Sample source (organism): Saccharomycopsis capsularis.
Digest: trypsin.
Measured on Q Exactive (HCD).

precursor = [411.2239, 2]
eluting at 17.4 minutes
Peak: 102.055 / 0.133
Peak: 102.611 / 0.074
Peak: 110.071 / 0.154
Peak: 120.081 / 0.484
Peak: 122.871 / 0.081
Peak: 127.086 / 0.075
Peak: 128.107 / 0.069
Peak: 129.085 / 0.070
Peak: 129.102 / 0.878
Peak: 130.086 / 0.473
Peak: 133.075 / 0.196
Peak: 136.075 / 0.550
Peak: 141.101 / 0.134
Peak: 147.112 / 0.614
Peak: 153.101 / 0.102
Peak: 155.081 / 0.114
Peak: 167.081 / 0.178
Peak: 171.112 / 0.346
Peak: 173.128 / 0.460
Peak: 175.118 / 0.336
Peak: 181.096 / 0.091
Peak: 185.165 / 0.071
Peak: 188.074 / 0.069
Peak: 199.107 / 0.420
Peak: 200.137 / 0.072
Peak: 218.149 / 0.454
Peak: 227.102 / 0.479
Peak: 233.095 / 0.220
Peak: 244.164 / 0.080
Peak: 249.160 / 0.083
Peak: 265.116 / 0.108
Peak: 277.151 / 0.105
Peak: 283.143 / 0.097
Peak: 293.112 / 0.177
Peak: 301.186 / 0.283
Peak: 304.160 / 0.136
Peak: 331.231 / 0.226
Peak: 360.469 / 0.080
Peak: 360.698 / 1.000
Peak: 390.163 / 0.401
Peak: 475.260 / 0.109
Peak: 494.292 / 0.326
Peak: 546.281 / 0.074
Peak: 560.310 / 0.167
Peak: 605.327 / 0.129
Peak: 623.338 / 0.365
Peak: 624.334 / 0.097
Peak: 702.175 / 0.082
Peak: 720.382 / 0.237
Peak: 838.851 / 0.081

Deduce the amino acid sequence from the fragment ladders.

A neutral mass of 820.433 Da follows from the precursor at m/z 411.2239 with charge 2+.

The y ladder begins at 19.018 (water plus a proton) and is read from the C-terminus:
y1 147.112: +128.094 = K
y2 218.149: +71.037 = A
y3 331.231: +113.082 = L/I
y4 494.292: +163.061 = Y
y5 623.338: +129.046 = E
y6 720.382: +97.044 = P
From the last y ion to the whole peptide (MH+): 101.06 = T

The match is the peptide TPEYLAK. Its calculated mass is 820.433 Da. The masses do not tell L from I, so that choice is not read from the ladders.

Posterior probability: 99%
Labelled peaks: 147.112 y1, 218.149 y2, 331.231 y3, 494.292 y4, 623.338 y5, 720.382 y6, 360.698 y6^2+, 199.107 b2, 129.102 y1-H2O, 130.086 y1-NH3, 200.137 y2-H2O, 605.327 y5-H2O, 181.096 b2-H2O, 171.112 a2, 227.102 internal PE, 249.160 internal YL-CO, 265.116 internal EY-CO, 277.151 internal YL, 293.112 internal EY, 390.163 internal PEY, 102.055 imm E, 136.075 imm Y